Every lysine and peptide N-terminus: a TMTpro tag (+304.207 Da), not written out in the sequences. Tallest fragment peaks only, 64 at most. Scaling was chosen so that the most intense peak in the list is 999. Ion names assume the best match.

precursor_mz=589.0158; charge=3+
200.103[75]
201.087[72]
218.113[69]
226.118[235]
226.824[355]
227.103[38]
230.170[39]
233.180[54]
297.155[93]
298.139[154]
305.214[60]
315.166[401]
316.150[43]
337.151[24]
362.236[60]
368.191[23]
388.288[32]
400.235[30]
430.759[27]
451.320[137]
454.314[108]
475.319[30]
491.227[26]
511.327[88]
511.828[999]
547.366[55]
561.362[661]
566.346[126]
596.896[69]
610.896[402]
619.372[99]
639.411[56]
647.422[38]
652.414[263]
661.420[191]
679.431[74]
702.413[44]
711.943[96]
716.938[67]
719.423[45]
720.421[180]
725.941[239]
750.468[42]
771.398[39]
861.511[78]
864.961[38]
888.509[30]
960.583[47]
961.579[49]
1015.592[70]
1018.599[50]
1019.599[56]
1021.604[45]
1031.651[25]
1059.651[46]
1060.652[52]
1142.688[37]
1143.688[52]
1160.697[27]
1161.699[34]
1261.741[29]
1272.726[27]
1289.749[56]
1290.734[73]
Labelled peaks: y2 218.113, y3 315.166, y10^2 702.413, b1 362.236, b2 475.319, b3^2 454.314, b4^2 511.828, b5^2 561.362, b6^2 610.896, b7^2 661.420, b8^2 725.941, y2-H2O 200.103, y2-NH3 201.087, y3-H2O 297.155, y3-NH3 298.139, b7-H2O^2 652.414, b8-H2O^2 716.938, internal PQ 226.118, internal Q[Deamidated]P 227.103, tag ion 305.214
Rank 1: GIKDVVTQ[Deamidated]PQA (confident, 99%)
Chemical formula: C66[13C]14H135N15[15N]4O24
Calculated mass: 1764.0278 Da
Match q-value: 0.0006
Measured neutral mass: 1764.026 Da
Residues whose order the peaks leave open: Q10-A11

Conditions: The peptides result from digestion with trypsin. The instrument was Orbitrap Fusion Lumos.